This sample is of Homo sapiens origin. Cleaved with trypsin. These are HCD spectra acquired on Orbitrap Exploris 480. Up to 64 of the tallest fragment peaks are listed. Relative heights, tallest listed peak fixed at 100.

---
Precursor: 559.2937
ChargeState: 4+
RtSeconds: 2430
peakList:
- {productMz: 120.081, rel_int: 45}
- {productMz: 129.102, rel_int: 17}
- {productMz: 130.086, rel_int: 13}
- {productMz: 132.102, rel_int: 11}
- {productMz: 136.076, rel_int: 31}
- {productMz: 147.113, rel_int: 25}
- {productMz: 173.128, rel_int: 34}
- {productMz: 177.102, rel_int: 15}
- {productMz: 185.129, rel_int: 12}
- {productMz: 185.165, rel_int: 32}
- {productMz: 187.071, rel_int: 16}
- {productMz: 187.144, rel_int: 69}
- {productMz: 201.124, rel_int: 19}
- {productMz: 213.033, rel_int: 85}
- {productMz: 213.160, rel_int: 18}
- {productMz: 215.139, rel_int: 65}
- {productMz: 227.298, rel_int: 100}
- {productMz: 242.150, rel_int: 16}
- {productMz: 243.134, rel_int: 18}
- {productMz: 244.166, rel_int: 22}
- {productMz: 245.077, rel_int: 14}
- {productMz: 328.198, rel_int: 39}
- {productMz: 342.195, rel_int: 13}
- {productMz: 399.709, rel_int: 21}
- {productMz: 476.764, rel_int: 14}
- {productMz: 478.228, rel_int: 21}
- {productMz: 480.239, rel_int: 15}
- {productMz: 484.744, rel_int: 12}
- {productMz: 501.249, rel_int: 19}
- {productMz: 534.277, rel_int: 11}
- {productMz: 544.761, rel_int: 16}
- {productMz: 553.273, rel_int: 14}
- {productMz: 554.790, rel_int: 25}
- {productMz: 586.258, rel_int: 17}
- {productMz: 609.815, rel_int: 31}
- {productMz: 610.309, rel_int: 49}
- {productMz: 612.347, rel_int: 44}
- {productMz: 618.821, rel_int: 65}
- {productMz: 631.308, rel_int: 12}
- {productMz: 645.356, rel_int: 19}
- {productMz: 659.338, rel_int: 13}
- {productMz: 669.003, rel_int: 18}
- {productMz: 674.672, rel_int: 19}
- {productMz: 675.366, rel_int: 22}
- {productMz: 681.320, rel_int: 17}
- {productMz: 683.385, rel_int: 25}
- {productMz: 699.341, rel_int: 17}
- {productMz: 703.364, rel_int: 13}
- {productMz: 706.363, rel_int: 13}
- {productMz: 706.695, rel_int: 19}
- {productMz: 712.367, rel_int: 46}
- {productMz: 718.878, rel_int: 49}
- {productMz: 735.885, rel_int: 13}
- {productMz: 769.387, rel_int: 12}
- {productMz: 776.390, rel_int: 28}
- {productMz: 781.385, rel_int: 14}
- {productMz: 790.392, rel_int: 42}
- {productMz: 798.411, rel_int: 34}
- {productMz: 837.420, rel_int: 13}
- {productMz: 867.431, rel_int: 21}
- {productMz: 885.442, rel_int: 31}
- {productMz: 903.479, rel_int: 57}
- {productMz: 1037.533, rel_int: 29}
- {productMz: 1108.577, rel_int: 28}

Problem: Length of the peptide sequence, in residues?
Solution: Peptide length = 20 residues.

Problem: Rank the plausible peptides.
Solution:
1) VLRENADSLQASLRPHADEL [99%]

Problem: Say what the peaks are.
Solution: y1 (132.102) | y6 (681.320) | y7 (837.420) | y9 (1037.533) | y10 (1108.577) | y10(2+) (554.790) | y11(2+) (618.821) | y12(2+) (675.366) | y13(2+) (718.878) | y14(2+) (776.390) | y18(3+) (674.672) | y19(3+) (712.367) | b2 (213.160) | b5 (612.347) | b6 (683.385) | b6(2+) (342.195) | b7 (798.411) | b7(2+) (399.709) | b8 (885.442) | y2-H2O (243.134) | y11-H2O(2+) (609.815) | y11-NH3(2+) (610.309) | b7-NH3 (781.385) | b8-H2O (867.431) | a2 (185.165) | int SL-CO (173.128) | int AD (187.071) | int SL (201.124) | int LQ (242.150) | int DE (245.077)

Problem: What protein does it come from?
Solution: Apolipoprotein A-IV (APOA4, P06727), residues 167 to 186.

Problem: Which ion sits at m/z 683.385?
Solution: m/z 683.385 = b6; the first 6 residues (VLRENA), charge 1+.

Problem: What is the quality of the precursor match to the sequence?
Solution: The mass error is +0.3 ppm, as the calculated m/z is 559.2936.